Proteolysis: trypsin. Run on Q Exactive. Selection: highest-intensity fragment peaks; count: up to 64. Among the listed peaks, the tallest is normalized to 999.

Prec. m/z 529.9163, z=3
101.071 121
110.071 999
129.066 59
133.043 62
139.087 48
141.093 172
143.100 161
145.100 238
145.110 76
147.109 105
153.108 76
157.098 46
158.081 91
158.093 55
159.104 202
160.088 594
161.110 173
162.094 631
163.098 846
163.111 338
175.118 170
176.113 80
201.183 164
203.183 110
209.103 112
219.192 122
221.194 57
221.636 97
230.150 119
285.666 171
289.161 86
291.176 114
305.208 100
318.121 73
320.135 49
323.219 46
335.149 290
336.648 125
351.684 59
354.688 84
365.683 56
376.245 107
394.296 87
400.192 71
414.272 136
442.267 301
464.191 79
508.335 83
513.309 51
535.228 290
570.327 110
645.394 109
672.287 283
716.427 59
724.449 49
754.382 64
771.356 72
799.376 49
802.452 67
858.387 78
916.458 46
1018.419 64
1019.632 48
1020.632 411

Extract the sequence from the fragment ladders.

Precursor: m/z 529.9163; charge: 3+; neutral mass: 1586.727 Da.

The y-ion series, read from the C-terminus, with a start of 19.018 (water plus a proton):
y1 175.118: +156.100 = R
y2 335.149: +160.031 = C(+57.02)
y3 464.191: +129.042 = E
y4 535.228: +71.037 = A
y5 672.287: +137.059 = H
y6 771.356: +99.069 = V
y7 858.387: +87.031 = S
y8 1018.419: +160.032 = C(+57.02)
From the final y ion to the full peptide (MH+): 569.32 = possibly H + Q, after taking off the terminal +304.21 (order not shown)

Stepping through the b ions from the N-terminus, beginning from a proton (1.007):
b1 442.267: +441.260 = H with the terminal +304.21
b2 570.327: +128.060 = Q
b? 916.458: +346.131 = a gap of unknown composition

The match is [iTRAQ8plex]-HQC[Carbamidomethyl]SVHAEC[Carbamidomethyl]R (calculated mass 1586.735 Da).

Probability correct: 99%
Annotation:
ion	m/z
Q immonium	101.071
H immonium	110.071
C(cam) immonium	133.043
y1-NH3	158.093
y1	175.118
b1 2+	221.636
b2 2+	285.666
y2-NH3	318.121
y2	335.149
y5 2+	336.648
b3 2+	365.683
b4-H2O 2+	400.192
a1	414.272
b1	442.267
y3	464.191
y4	535.228
b2	570.327
y5	672.287
y6	771.356
b4-H2O	799.376
y7	858.387
b5	916.458
y8	1018.419